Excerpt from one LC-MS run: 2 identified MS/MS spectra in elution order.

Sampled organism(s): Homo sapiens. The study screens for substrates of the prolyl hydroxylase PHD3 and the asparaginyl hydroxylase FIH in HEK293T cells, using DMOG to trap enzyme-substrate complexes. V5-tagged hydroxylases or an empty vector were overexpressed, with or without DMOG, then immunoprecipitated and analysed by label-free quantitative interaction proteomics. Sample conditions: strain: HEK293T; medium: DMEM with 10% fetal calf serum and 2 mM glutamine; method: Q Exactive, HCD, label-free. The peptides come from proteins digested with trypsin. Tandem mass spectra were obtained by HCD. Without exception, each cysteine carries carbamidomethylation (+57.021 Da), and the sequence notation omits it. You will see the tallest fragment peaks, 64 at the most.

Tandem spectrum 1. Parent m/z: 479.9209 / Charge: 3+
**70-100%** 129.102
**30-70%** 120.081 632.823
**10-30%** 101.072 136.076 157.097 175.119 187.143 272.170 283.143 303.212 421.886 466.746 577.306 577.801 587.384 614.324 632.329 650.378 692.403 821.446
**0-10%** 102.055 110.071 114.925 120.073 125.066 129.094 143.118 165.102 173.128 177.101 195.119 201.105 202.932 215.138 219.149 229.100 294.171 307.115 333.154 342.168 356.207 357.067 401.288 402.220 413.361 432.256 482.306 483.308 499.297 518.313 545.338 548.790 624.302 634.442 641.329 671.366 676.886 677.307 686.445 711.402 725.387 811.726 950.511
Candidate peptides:
#1 GVQGFQEFLEKR (firm)
Assignments: Imm-Q (101.072); Imm-E (102.055); Imm-F (120.081); a2+ (129.102); b2+ (157.097); y1+ (175.119); y2+ (303.212); internal QGF (333.154); y6-H2O++ (402.220); y3+ (432.256); y7-NH3++ (466.746); y4+ (545.338); y8++ (548.790); y9++ (577.306); b11++ (632.329); y10-NH3++ (632.823); y10++ (641.329); y5+ (692.403); y6+ (821.446)

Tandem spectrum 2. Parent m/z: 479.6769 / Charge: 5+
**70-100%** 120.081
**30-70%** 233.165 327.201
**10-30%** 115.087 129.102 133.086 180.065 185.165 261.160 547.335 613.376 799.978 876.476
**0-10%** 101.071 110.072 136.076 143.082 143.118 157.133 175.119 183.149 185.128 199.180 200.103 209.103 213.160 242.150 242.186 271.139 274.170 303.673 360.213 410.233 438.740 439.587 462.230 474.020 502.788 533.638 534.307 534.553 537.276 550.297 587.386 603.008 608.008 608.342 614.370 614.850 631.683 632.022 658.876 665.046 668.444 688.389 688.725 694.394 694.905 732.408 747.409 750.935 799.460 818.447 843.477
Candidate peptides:
#1 FLAAVAHSPLAAQLKPMTPFKR (firm)
Assignments: Imm-Q (101.071); Imm-H (110.072); internal AA-CO (115.087); Imm-F (120.081); internal AA (143.082); internal LA-CO (157.133); y1+ (175.119); internal LA (185.128); internal AQ (200.103); internal AH (209.103); a2+ (233.165); internal QL (242.150); internal LK (242.186); b2+ (261.160); internal AAQ (271.139); y4++ (274.170); y7++ (438.740); y11+++ (439.587); y8++ (502.788); y4+ (547.335); y16+++ (608.008); y16+++ isotope (608.342); y10-NH3++ (614.850); y17+++ (631.683); y17+++ isotope (632.022); y11++ (658.876); y19+++ (688.389); y19+++ isotope (688.725); y12++ (694.394); y13++ (750.935); y14++ (799.460); y7+ (876.476)